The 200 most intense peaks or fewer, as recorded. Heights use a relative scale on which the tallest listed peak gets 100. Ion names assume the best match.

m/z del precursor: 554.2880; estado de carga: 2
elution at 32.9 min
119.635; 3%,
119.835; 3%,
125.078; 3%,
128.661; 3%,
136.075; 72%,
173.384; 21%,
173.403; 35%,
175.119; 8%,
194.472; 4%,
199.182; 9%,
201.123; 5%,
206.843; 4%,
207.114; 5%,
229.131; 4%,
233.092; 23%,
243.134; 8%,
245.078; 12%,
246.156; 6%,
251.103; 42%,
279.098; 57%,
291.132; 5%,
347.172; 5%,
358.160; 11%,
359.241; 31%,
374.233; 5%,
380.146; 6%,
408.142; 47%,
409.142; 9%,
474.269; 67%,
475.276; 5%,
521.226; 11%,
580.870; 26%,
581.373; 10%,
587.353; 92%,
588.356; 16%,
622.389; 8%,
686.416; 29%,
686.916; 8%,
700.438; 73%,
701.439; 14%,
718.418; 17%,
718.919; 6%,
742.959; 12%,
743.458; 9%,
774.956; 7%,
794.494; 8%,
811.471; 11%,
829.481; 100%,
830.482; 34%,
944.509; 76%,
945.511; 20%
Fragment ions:
* 175.119 = y1 +R
* 246.156 = y2 +A
* 359.241 = y3 +I
* 474.269 = y4 +D
* 587.353 = y5 +I
* 700.438 = y6 +L
* 829.481 = y7 +E
* 944.509 = y8 +D
* 279.098 = b2 +YD
* 408.142 = b3 +E
* 521.226 = b4 +L
* 229.131 = y2-NH3
* 811.471 = y7-H2O
* 251.103 = a2
* 380.146 = a3
* 243.134 = int EL
* 245.078 = int DE
* 358.160 = int DEL
* 136.075 = imm. Y
* 409.142 = b3 isotope
* 475.276 = y4 isotope
* 588.356 = y5 isotope
* 701.439 = y6 isotope
* 830.482 = y7 isotope
* 945.511 = y8 isotope
What it could be: {"YDELIDIAR": "99%"}
Elemental formula: C49H78N12O17; Theoretical neutral mass: 1106.5608 Da; Bonds covered: 8 of 8; Protein match: Glycolate oxidase iron-sulfur subunit (glpC4, A0A0D8FRY6); Protein positions: 88-96; Neutral mass: 1106.561 Da; Stretches of unproven order: none

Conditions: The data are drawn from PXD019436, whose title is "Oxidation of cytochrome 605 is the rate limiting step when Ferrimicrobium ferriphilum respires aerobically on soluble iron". The biological material was derived from Ferrimicrobium acidiphilum DSM 19497. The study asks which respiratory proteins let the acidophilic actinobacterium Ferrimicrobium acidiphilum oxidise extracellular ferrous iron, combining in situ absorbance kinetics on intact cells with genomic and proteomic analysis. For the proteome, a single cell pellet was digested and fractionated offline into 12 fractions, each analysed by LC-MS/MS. The sample: run type: fraction series; strain: DSM 19497; material: cells; fraction: basic reverse phase fraction 06. Protein cleavage by trypsin. Measured on Orbitrap Fusion (HCD).